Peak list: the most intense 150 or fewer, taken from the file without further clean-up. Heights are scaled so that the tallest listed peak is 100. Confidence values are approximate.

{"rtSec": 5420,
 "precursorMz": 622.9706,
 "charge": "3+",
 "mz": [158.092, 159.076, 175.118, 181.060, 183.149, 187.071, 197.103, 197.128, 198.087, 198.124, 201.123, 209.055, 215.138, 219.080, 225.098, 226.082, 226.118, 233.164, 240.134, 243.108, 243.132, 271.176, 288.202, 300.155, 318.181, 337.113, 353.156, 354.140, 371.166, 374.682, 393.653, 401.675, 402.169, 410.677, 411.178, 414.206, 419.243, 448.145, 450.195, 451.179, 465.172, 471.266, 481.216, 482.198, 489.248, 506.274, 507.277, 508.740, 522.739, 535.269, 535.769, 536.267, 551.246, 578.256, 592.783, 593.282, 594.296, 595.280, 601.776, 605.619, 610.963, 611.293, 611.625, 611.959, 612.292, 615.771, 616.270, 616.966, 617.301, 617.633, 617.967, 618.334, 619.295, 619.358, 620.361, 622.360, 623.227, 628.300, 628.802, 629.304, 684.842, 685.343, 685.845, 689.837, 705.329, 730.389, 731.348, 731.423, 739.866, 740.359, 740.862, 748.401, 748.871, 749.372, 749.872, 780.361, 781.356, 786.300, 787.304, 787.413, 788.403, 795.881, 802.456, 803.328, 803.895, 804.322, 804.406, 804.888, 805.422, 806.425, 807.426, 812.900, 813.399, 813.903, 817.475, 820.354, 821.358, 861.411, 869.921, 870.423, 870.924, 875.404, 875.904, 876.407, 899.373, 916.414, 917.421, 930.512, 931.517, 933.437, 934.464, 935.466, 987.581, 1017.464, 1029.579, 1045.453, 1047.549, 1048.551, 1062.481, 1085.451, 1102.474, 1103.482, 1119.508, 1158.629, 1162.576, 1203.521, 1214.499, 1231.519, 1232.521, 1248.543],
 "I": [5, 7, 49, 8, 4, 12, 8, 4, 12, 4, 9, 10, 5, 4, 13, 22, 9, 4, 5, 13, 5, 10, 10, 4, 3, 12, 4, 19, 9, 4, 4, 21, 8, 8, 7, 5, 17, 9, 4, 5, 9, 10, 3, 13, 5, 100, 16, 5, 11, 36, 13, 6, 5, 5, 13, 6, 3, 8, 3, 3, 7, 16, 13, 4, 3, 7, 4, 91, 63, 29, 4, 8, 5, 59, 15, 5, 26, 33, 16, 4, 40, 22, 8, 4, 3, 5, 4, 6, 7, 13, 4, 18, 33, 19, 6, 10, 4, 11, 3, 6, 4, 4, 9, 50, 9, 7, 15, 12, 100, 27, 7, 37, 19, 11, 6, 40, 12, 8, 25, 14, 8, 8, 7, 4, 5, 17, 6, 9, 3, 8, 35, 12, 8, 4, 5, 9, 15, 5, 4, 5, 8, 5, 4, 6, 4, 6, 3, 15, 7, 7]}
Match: QNQQLADLEGEISMLR with a sodium ion in place of a proton (+21.982 Da); the site is not settled
Assignment confidence: 90%
Measured neutral mass: 1865.890 Da
Explained peaks:
158.092  y1-NH3
159.076  internal-EG-CO
175.118  y1
187.071  internal-EG
201.123  internal-IS
209.055  internal-AD[Cation:Na]
215.138  internal-LE-CO
219.080  internal-SM
225.098  b2-H2O
226.082  b2-NH3
243.108  b2
243.132  internal-LE
271.176  y2-NH3
288.202  y2
300.155  internal-LEG
353.156  b3-H2O
354.140  b3-NH3
371.166  b3
419.243  y3
450.195  internal-QLAD[Cation:Na]
451.179  internal-AD[Cation:Na]LE
481.216  b4-H2O
482.198  b4-NH3
489.248  y4-NH3
506.274  y4
507.277  y4 13C
592.783  y10 2+
593.282  y10 2+ 13C
594.296  b5-H2O
595.280  b5-NH3
616.966  precursor-H2O 3+
617.301  precursor-H2O 3+ 13C
617.633  precursor-H2O 3+ 13C2
617.967  precursor-H2O 3+ 13C3
619.295  y11-H2O 2+
619.358  y5
620.361  y5 13C
628.300  y11 2+
628.802  y11 2+ 13C
629.304  y11 2+ 13C2
684.842  y12 2+
685.343  y12 2+ 13C
685.845  y12 2+ 13C2
730.389  y6-H2O
739.866  y13-H2O 2+
740.359  y13-NH3 2+
740.862  y13-NH3 2+ 13C
748.401  y6
748.871  y13 2+
749.372  y13 2+ 13C
749.872  y13 2+ 13C2
787.413  y7-H2O
803.328  b7-NH3
803.895  y14-H2O 2+
805.422  y7
806.425  y7 13C
807.426  y7 13C2
812.900  y14 2+
813.399  y14 2+ 13C
813.903  y14 2+ 13C2
820.354  b7
821.358  b7 13C
861.411  y15-NH3 2+
869.921  y15 2+
870.423  y15 2+ 13C
870.924  y15 2+ 13C2
916.414  b8-NH3
917.421  b8-NH3 13C
933.437  b8
934.464  y8
935.466  y8 13C
1045.453  b9-NH3
1047.549  y9
1048.551  y9 13C
1062.481  b9
1102.474  b10-NH3
1103.482  b10-NH3 13C
1119.508  b10
1231.519  b11-NH3
1232.521  b11-NH3 13C
1248.543  b11

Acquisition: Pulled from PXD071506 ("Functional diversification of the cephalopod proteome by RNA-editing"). The study covers Homo sapiens and Doryteuthis pealeii. The study examines how extensive ADAR-mediated RNA editing (protein recoding) in the squid Doryteuthis pealeii reshapes the proteome, covering protein abundance, stability, subcellular localization, post-translational modifications and enzyme activity. It uses multi-protease abundance proteomics, phosphoproteomics and solvent-shift assays, with follow-up functional work on edited variants of the E3 ligase MARCHF5. Multi-protease digestion for abundance proteomics, phosphopeptide enrichment, and solvent-shift protein stability assays; LC-MS/MS on an Orbitrap Exploris 480. Protease: trypsin. Fragmentation by HCD; spectra measured on Orbitrap Exploris 480.